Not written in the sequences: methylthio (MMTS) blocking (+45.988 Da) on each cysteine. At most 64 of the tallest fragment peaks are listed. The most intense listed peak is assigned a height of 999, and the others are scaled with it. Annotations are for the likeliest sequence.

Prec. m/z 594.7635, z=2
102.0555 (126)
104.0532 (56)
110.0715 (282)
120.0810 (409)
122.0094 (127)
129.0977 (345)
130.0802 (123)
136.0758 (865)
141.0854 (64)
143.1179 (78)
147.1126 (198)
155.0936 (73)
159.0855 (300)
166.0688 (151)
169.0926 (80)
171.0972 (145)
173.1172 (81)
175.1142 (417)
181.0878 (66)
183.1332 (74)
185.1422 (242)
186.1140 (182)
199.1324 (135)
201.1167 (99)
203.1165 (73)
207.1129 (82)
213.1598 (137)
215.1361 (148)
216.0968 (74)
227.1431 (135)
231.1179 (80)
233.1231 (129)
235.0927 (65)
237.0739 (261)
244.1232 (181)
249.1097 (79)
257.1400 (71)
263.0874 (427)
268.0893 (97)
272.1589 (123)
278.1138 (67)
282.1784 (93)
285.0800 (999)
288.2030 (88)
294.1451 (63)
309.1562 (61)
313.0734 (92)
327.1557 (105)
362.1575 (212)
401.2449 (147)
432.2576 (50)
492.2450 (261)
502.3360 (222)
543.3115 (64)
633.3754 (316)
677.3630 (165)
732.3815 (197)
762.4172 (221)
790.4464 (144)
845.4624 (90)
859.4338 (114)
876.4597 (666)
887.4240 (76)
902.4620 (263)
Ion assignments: 288.2030 -> y2+, 502.3360 -> y4+, 633.3754 -> y5+, 762.4172 -> y6+, 876.4597 -> y7+, 859.4338 -> y7-NH3+, 122.0094 -> a1+, 102.0555 -> E immonium, 104.0532 -> M immonium, 136.0758 -> Y immonium
Best hit: CYNEMTLIR
Confidence: 99%
Mods: only the fixed ones | Chemical formula: C49H81N13O15S3 | Monoisotopic mass: 1187.5137 Da | Error: -1.1 ppm | Share of listed intensity explained: 24% | Cleavages seen: 5 of 8 | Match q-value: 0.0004 | Protein match: (E3-independent) E2 ubiquitin-conjugating enzyme (UBE2O, A0A8V1ACU3) | Position in protein: 1072-1080 | Protein's organism: Gallus gallus

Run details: The origin of the sample is Gallus gallus. Experimental condition: strain: specific-pathogen-free White Leghorn; material: spleen; time: 4 days post-infection. The digest was prepared with trypsin. The instrument in this experiment was Q Exactive.